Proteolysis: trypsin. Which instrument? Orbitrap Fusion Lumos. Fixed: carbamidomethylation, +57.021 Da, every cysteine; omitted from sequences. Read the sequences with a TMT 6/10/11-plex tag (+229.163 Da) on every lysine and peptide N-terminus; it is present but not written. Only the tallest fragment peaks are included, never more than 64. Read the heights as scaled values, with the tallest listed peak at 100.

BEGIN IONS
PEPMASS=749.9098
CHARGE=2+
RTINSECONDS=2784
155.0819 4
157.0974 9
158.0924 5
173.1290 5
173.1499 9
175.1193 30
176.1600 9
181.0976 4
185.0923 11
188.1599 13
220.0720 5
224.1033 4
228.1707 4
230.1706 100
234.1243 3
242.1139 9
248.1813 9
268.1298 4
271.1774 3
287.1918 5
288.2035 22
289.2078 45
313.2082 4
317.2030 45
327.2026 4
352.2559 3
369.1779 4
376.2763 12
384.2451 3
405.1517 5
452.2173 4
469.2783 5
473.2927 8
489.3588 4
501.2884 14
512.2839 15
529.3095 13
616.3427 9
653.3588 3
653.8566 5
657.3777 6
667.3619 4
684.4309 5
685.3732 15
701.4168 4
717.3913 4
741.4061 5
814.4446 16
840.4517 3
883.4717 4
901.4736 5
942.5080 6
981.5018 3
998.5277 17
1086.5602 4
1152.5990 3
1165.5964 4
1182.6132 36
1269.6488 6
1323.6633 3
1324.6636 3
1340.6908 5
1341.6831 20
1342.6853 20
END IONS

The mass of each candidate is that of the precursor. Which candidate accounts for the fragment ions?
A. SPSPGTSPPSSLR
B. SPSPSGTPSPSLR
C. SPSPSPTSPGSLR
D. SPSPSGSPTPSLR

Answer: C
b and y ions matched: 7 for A, 9 for B, 13 for C and 9 for D.

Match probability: 99%
Identified fragments: internal PG 155.0819; internal PS-CO 157.0974; y1-NH3 158.0924; y1 175.1193; internal PS 185.0923; internal SPG-H2O 224.1033; intact tag 230.1706; internal SPG 242.1139; y2-NH3 271.1774; y2 288.2035; a1 289.2078; b1 317.2030; internal PSPS 369.1779; a3 473.2927; b3 501.2884; y5-NH3 512.2839; y5 529.3095; y6 616.3427; a5 657.3777; b5-H2O 667.3619; b5 685.3732; y7 717.3913; y8 814.4446; b7 883.4717; y9 901.4736; y10-NH3 981.5018; y10 998.5277; y12-NH3 1165.5964; y12 1182.6132